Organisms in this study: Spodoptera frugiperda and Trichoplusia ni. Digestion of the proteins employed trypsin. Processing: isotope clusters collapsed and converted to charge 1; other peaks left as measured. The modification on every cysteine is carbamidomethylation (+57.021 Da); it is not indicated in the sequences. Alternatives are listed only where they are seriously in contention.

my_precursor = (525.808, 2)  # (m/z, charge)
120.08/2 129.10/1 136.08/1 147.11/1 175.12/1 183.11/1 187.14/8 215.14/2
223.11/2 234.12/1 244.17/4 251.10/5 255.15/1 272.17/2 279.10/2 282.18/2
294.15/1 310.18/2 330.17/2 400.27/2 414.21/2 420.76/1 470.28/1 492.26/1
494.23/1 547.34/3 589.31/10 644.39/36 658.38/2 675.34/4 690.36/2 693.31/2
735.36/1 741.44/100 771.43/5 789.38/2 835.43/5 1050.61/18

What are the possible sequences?
[-17.0265]-QVVPPFKPR [confident]

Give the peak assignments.
y1 at 175.12; y2 at 272.17; y3 at 400.27; y4 at 547.34; y5 at 644.39; y6 at 741.44; y7²⁺ at 420.76; b3 at 310.18; y2-NH3 at 255.15; a2 at 183.11; a3 at 282.18; prec at 1050.61; internal-PPFK at 470.28; imm F at 120.08

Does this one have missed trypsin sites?
No.

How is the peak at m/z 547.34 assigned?
Ion: y4. m/z: 547.34. Corresponds to the last 4 residues (FKPR), charge 1+.